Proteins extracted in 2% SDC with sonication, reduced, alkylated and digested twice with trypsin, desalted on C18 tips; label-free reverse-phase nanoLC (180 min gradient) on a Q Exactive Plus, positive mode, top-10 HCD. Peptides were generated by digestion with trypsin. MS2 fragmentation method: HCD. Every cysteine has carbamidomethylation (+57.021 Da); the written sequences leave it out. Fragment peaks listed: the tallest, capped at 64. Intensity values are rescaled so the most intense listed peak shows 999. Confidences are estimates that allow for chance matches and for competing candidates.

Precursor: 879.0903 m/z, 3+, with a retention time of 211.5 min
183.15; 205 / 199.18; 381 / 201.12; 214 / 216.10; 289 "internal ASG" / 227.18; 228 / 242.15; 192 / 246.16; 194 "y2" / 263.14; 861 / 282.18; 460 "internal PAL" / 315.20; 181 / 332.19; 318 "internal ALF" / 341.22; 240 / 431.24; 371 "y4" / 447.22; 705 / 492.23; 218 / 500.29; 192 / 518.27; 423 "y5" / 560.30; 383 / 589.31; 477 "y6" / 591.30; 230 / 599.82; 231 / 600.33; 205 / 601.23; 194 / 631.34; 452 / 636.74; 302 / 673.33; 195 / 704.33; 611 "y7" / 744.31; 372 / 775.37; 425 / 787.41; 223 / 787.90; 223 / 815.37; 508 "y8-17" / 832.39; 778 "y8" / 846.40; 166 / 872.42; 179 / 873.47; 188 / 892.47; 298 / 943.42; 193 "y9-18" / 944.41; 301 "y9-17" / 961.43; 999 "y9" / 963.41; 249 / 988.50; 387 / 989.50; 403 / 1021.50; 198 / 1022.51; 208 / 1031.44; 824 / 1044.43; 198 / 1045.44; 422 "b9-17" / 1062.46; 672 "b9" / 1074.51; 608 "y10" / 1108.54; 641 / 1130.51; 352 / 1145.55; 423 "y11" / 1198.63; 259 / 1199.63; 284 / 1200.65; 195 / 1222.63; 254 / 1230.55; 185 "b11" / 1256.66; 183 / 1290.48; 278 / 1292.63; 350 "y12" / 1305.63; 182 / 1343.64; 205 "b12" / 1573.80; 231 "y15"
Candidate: WEYQNGQGVPALFAIEQDASGQAR 0.99
Modified residues: none
Formula: C116H171N33O38
Precursor error: +1.1 ppm
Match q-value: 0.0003
Measured neutral mass: 2634.249 Da
Stretches of unproven order: W1-V9, P10-A11, G21-Q22, A23-R24